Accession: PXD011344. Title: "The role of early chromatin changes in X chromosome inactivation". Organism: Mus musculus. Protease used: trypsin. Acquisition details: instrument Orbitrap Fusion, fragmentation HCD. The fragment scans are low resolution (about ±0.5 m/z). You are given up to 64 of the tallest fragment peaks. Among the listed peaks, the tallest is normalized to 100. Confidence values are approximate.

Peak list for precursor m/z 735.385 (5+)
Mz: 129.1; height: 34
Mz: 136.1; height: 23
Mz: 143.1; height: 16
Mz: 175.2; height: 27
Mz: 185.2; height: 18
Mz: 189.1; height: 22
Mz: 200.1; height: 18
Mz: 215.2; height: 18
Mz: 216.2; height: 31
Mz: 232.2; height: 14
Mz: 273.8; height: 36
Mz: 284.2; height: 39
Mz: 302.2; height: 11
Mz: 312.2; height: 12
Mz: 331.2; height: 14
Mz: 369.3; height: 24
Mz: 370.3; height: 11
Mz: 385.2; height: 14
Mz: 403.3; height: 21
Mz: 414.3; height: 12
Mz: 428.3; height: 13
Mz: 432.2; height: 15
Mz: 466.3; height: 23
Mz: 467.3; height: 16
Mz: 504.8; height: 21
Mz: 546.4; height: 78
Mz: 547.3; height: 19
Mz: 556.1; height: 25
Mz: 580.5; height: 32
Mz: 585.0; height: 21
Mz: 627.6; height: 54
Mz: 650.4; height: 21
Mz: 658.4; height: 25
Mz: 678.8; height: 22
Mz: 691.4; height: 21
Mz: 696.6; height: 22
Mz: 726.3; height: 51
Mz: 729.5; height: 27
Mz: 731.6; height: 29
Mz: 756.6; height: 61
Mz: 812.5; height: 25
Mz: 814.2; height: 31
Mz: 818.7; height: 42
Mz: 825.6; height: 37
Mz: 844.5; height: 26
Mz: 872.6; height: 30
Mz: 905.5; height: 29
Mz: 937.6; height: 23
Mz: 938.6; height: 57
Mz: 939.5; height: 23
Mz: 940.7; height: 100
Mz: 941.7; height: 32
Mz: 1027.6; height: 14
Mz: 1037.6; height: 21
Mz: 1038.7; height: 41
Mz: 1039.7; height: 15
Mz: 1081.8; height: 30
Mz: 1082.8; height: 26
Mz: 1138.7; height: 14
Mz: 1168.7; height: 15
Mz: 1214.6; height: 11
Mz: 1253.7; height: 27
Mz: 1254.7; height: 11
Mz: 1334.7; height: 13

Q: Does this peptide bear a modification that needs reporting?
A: None.

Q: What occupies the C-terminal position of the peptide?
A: Arginine (R)

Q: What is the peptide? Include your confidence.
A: STLTPTQRESIPAKSPVPGVDPVVSHSPFDPHHR (0.99)

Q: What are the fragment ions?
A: y_1+ = 175.2, y_2+ = 312.2, y_4+ = 546.4, y_4++ = 273.8, y_5++ = 331.2, y_7+ = 905.5, y_11++ = 658.4, y_17++ = 940.7, y_17+++ = 627.6, y_19++ = 1038.7, b_2+ = 189.1, b_3+ = 302.2, b_4+ = 403.3, b_7+ = 729.5, b_11+ = 1214.6, b_19+++ = 650.4, b_21++ = 1081.8, y_3-NH3+ = 432.2, b_3-H2O+ = 284.2, b_4-H2O+ = 385.2, y_4+ iso1 = 547.3

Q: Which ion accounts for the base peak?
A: m/z 940.7 corresponds to y_17++, i.e. the last 17 residues (PGVDPVVSHSPFDPHHR), charge 2+.

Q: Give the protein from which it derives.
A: Nuclear receptor corepressor 1 (Ncor1, Q5RIM6), residues 1527 to 1560.